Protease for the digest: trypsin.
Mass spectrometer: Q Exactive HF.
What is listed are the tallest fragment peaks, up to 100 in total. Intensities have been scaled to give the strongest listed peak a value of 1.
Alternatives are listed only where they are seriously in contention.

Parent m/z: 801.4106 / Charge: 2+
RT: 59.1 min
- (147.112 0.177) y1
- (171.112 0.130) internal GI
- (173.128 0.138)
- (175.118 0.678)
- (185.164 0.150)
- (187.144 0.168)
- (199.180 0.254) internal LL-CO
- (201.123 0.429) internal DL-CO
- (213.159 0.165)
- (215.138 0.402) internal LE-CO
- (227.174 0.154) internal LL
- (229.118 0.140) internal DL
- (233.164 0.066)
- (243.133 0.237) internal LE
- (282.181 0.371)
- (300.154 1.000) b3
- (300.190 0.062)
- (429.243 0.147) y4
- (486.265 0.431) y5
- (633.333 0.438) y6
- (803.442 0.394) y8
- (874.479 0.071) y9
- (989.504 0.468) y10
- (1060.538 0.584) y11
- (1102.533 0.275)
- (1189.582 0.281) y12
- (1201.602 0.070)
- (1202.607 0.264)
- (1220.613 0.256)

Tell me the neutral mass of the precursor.
Mass (neutral) 1600.807 Da, computed as (m/z − 1.00728) × 2.

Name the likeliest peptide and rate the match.
ADLLEAN(+0.98)AGIFGPQGK
Assignment confidence: very strong

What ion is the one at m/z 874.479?
Ion y9 is the peak at m/z 874.479: the last 9 residues (AGIFGPQGK), charge 1+.